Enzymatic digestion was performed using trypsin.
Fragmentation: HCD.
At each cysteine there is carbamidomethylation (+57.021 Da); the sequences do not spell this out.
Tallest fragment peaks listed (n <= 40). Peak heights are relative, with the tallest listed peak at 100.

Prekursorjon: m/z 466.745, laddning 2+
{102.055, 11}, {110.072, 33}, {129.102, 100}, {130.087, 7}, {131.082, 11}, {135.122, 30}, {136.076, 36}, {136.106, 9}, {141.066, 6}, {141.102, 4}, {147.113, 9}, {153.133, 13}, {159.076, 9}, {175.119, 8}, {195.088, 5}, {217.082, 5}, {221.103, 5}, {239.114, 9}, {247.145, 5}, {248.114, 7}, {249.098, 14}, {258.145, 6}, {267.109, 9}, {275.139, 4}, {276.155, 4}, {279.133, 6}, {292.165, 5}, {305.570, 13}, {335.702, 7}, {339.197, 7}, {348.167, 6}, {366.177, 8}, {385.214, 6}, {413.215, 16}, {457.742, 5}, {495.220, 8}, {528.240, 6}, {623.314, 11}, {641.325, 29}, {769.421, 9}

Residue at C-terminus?
That is lysine (K).

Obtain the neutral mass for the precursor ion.
Multiplying (m/z − 1.00728) by 2 gives a neutral mass of 931.475 Da.

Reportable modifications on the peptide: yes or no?
No, nothing to report.

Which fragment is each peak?
147.113 is y1 +K, 276.155 is y2 +E, 413.215 is y3 +H, 528.240 is y4 +D, 641.325 is y5 +L, 769.421 is y6 +K, 385.214 is y6²⁺, 292.165 is b2 +YK, 129.102 is y1-H2O, 130.087 is y1-NH3, 258.145 is y2-H2O, 623.314 is y5-H2O, 275.139 is b2-NH3, 457.742 is p-H2O²⁺, 366.177 is int(LDH), 495.220 is int(LDHE), 102.055 is imm(E), 110.072 is imm(H), 136.076 is imm(Y)

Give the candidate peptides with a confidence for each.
{"YKLDHEK": 0.99}

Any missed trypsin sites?
Yes, 1: after K2.

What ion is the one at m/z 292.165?
Peak m/z 292.165 -> b2: the first 2 residues (YK), charge 1+.

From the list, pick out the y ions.
y1, y2, y3, y4, y5 and y6.